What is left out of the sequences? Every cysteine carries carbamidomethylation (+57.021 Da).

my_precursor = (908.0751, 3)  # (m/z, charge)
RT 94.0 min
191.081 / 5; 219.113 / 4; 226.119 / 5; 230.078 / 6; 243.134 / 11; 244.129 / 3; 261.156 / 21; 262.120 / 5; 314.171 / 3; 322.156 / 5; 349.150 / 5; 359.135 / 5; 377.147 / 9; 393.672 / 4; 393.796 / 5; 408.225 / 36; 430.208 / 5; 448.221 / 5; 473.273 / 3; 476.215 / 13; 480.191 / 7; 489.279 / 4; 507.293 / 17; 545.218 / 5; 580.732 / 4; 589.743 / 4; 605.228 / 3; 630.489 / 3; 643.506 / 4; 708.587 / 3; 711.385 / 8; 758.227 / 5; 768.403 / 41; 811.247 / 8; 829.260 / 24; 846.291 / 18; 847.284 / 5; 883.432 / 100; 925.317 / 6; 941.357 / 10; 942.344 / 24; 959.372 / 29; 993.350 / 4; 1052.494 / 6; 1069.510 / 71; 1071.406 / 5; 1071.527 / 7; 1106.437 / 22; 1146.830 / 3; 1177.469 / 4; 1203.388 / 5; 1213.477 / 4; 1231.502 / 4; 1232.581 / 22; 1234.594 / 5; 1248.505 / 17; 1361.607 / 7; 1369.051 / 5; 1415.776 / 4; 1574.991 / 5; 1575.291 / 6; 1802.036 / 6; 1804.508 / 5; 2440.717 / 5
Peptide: SDDNDGGNALFAALEYWN(deam)GGFVFNK (0.99)
Modified residues: deamidation on N18
Chemical formula: C123H168N30O41
Monoisotopic mass: 2721.1983 Da
Mass error: +1.9 ppm
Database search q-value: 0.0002
Order not fixed by the main ion series: S1-A9, G20-F21, N24-K25
Fragment ions:
261.156: y2 +NK
408.225: y3 +F
507.293: y4 +V
711.385: y6 +GF
768.403: y7 +G
883.432: y8 +N(deam)
1069.510: y9 +W
1232.581: y10 +Y
846.291: b9
959.372: b10 +L
1106.437: b11 +F
1177.469: b12 +A
1248.505: b13 +A
1361.607: b14 +L
244.129: y2-NH3
489.279: y4-H2O
1052.494: y9-NH3
758.227: b8-NH3
829.260: b9-NH3
941.357: b10-H2O
942.344: b10-NH3
1231.502: b13-NH3
219.113: int(FA)
230.078: int(DN)
243.134: int(LE)
262.120: int(FN)
314.171: int(ALE)
359.135: int(WN(deam)G)
377.147: int(N(deam)GGF)

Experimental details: The digest was prepared with trypsin. Instrument | Q Exactive.